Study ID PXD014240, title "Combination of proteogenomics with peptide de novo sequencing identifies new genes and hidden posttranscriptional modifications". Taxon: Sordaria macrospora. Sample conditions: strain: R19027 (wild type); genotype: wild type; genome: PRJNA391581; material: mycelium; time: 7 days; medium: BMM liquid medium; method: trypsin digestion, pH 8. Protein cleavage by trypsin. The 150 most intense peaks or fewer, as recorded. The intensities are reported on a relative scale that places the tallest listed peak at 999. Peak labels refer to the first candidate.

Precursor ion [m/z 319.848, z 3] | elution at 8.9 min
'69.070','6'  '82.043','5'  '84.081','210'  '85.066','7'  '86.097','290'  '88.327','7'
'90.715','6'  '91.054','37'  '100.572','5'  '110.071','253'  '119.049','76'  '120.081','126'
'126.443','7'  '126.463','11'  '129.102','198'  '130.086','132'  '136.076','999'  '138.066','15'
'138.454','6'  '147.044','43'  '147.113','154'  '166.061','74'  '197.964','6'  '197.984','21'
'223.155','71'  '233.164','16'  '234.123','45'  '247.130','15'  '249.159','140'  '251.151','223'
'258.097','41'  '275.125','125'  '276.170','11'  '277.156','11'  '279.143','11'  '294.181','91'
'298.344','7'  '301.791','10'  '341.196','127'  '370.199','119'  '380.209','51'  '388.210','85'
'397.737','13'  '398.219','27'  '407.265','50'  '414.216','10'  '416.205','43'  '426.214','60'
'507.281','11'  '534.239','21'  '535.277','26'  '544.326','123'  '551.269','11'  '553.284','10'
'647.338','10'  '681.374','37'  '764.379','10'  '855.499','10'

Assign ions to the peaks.
y1	147.113
y2	294.181
y3	407.265
y4	544.326
y5	681.374
y5^2	341.196
y6^2	397.737
b2	277.156
b3	414.216
b4	551.269
y1-H2O	129.102
y1-NH3	130.086
y2-H2O	276.170
a2	249.159
IH-CO internal	223.155
HH-CO internal	247.130
IH internal	251.151
HH internal	275.125
IHH internal	388.210
HLF internal	398.219
HHLF internal	535.277
imm K-NH3	84.081
imm L/I	86.097
imm H	110.071
imm F	120.081
imm Y	136.076

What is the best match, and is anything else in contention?
YIHHLFK
Est. probability: 0.99